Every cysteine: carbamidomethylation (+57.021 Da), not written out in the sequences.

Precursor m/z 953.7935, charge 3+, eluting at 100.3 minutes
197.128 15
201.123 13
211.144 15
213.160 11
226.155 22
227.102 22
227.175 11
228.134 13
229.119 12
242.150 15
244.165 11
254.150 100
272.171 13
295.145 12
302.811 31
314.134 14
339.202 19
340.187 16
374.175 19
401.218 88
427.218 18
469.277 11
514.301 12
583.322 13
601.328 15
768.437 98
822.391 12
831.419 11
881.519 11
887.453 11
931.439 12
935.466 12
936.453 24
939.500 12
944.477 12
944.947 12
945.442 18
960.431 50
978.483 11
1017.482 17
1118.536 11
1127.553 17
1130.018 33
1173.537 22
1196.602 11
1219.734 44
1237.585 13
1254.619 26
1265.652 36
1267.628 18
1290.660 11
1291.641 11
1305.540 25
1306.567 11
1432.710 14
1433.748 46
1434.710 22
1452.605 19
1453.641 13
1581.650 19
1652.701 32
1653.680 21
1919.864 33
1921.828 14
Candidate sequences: {"(+26)-LNFLSPELPAVAEFSTNETMGHSADR": "long shot"}
Observed mass: 2858.359 Da
Ions assigned: 254.15 [b(2)], 401.22 [b(3)], 960.43 [y(18)++], 1130.02 [y(21)++], 1919.86 [y(18)], 1652.70 [y(15)], 1305.54 [y(12)], 226.16 [a(2)], 1173.54 [y(22)++], 1452.61 [y(13)], 339.20 [internal-PAVA], 1581.65 [y(14)], 427.22 [internal-LSPE], 340.19 [internal-PEL], 601.33 [b(5)], 242.15 [internal-AVA], 314.13 [internal-SPE], 583.32 [b(5)-H2O], 514.30 [b(4)]

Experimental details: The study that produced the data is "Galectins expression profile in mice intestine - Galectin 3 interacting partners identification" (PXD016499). The sample originates from Mus musculus. Experimental condition: strain: C57BL/6; material: jejunum enterocytes. Peptides were generated by digestion with trypsin. Fragmentation: HCD.